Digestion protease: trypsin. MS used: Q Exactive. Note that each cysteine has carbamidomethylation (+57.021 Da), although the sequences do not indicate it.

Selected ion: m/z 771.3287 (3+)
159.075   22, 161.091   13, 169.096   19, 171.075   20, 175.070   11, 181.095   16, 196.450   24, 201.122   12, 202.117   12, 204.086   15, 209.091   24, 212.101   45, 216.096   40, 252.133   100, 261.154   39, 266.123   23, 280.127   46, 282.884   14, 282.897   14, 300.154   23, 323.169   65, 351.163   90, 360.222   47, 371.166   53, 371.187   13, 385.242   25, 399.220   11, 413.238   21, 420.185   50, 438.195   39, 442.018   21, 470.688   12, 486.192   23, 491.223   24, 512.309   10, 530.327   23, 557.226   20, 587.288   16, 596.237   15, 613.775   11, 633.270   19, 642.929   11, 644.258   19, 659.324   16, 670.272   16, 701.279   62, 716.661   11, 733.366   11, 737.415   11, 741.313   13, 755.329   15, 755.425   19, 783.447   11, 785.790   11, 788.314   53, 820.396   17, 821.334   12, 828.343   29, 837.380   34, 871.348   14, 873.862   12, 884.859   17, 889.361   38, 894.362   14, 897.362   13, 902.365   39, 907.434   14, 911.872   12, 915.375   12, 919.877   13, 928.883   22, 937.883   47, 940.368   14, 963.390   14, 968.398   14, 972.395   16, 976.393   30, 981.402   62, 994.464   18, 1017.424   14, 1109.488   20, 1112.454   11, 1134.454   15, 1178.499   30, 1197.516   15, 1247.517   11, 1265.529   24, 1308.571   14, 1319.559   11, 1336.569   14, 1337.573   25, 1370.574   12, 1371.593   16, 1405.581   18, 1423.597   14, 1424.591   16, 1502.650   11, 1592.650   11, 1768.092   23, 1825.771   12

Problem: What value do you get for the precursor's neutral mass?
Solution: Subtract 1.00728 from the m/z and multiply the result by 3: 2310.964 Da.

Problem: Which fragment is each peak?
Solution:
| m/z | ion |
|---|---|
| 371.17 | y3 |
| 486.19 | y4 |
| 557.23 | y5 |
| 644.26 | y6 |
| 701.28 | y7 |
| 788.31 | y8 |
| 889.36 | y9 |
| 976.39 | y10 |
| 1134.45 | y12 |
| 873.86 | y17^2 |
| 902.37 | y18^2 |
| 937.88 | y19^2 |
| 981.40 | y20^2 |
| 209.09 | b2 |
| 280.13 | b3 |
| 351.16 | b4 |
| 438.20 | b5 |
| 837.38 | b9 |
| 1178.50 | b12 |
| 1265.53 | b13 |
| 633.27 | b13^2 |
| 1336.57 | b14 |
| 1423.60 | b15 |
| 216.10 | y2-H2O |
| 871.35 | y9-H2O |
| 928.88 | y19-H2O^2 |
| 972.40 | y20-H2O^2 |
| 420.19 | b5-H2O |
| 491.22 | b6-H2O |
| 1247.52 | b13-H2O |
| 1405.58 | b15-H2O |
| 181.10 | a2 |
| 252.13 | a3 |
| 323.17 | a4 |
| 1308.57 | a14 |
| 159.08 | int(AS) |
| 169.10 | int(PA) |
| 266.12 | int(HQ) |
| 1424.59 | b15 M+1 |

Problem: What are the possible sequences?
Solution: {"[-17.0265]-QPAASAGDRPEDSASTSGSADHQS": "high"}